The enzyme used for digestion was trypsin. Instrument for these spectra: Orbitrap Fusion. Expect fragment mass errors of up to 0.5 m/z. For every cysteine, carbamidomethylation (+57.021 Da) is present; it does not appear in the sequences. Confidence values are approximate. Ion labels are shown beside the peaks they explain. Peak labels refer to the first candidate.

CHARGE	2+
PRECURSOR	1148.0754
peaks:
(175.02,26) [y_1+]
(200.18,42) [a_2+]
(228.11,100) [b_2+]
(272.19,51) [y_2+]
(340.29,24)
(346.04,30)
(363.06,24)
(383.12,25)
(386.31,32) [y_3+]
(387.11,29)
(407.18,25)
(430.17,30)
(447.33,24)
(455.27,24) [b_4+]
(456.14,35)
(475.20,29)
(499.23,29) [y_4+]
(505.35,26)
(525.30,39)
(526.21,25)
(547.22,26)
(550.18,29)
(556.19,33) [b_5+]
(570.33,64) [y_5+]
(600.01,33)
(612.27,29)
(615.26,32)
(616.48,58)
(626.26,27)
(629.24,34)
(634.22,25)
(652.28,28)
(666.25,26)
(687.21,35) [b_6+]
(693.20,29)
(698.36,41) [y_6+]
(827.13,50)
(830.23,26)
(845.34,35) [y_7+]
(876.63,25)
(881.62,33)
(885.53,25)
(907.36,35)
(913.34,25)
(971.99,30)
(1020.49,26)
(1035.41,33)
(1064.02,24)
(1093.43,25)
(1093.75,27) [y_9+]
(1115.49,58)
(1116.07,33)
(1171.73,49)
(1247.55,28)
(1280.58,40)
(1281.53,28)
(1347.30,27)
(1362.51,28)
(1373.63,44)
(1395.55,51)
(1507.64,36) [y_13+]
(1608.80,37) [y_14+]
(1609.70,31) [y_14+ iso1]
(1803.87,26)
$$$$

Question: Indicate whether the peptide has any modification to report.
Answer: No, nothing to report.

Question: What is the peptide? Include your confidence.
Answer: NIINTMTIDADTFFQAINPR, 99%

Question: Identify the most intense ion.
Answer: Peak at m/z 228.11, assigned b_2+: the first 2 residues (NI), charge 1+.